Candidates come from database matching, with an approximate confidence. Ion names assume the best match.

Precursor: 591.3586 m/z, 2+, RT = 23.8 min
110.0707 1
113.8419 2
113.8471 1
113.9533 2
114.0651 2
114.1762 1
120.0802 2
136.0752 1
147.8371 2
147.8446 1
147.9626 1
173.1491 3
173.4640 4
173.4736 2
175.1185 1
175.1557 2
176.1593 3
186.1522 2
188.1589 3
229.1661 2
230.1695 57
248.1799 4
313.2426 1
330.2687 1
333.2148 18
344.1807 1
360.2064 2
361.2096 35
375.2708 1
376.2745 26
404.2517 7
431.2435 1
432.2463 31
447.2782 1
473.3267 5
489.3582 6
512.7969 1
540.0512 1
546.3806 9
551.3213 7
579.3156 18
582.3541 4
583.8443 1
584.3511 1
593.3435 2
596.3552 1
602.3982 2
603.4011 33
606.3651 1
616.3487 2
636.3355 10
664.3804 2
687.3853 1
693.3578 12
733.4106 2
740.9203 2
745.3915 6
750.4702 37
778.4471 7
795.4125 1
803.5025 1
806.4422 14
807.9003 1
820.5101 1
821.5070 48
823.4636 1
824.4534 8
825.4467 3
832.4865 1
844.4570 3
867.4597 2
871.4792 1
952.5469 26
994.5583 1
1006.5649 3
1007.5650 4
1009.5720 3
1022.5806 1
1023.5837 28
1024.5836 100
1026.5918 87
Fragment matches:
| m/z | ion |
|---|---|
| 376.2745 | y1 +K(tmt) |
| 489.3582 | y2 +L |
| 546.3806 | y3 +G |
| 603.4011 | y4 +G |
| 750.4702 | y5 +F |
| 821.5070 | y6 +A |
| 361.2096 | b1 +(tmt)-M |
| 432.2463 | b2 +A |
| 579.3156 | b3 +F |
| 636.3355 | b4 +G |
| 693.3578 | b5 +G |
| 806.4422 | b6 +L |
| 333.2148 | a1 |
| 404.2517 | a2 |
| 551.3213 | a3 |
| 778.4471 | a6 |
| 582.3541 | parent-H2O++ |
| 120.0802 | imm(F) |
| 230.1695 | intact tag |
Best match: (tmt)-MAFGGLK(tmt) 99%
Modified residues: a TMT 6/10/11-plex tag on the N-terminus and a TMT 6/10/11-plex tag on K7; Formula: C49[13C]8H94N10[15N]2O12S; Mass error: -1.5 ppm; Matched intensity: 52%; Bond coverage: 6 of 6; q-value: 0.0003; Organism: Chaetomium thermophilum; Precursor neutral mass: 1180.703 Da; Order taken from the database: none

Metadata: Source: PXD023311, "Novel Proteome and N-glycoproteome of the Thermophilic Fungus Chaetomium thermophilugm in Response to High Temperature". Source organism: Thermochaetoides thermophila. The digestion used trypsin. Mass spectrometer Q Exactive Plus, fragmentation HCD.